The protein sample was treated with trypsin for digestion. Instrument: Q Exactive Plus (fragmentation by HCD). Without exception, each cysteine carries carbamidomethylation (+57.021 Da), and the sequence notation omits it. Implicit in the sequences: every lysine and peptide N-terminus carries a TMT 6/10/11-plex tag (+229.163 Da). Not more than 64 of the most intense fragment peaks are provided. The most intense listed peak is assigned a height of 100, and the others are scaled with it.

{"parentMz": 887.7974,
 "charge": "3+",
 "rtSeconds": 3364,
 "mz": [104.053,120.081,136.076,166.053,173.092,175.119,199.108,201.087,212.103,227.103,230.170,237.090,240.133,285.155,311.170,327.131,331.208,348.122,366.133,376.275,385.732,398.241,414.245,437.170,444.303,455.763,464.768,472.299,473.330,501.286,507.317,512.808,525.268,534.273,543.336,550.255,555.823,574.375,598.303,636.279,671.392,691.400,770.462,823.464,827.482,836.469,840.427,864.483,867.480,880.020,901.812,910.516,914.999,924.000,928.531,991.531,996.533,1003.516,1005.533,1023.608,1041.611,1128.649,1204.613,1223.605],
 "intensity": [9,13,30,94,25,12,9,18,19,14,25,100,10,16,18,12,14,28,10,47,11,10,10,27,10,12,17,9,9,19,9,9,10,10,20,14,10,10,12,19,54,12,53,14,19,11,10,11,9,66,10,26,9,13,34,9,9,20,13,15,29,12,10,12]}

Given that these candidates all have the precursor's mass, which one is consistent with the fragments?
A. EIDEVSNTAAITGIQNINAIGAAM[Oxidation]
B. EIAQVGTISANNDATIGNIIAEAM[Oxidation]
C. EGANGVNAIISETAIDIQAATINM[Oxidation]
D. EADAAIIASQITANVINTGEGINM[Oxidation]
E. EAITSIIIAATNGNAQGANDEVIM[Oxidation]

B
Per candidate, the matched b and y ions number 3 for A, 13 for B, 1 for C, 1 for D and 2 for E.

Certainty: almost certain
Fragment ions: {"166.053": "y1", "237.090": "y2", "366.133": "y3", "437.170": "y4", "550.255": "y5", "472.299": "b2", "543.336": "b3", "671.392": "b4", "770.462": "b5", "827.482": "b6", "928.531": "b7", "1041.611": "b8", "1128.649": "b9", "173.092": "y2-CH4SO", "348.122": "y3-H2O", "910.516": "b7-H2O", "1023.608": "b8-H2O", "444.303": "a2", "201.087": "int(AE)", "285.155": "int(QVG)", "398.241": "int(IGNI)", "104.053": "M immonium", "230.170": "whole tag"}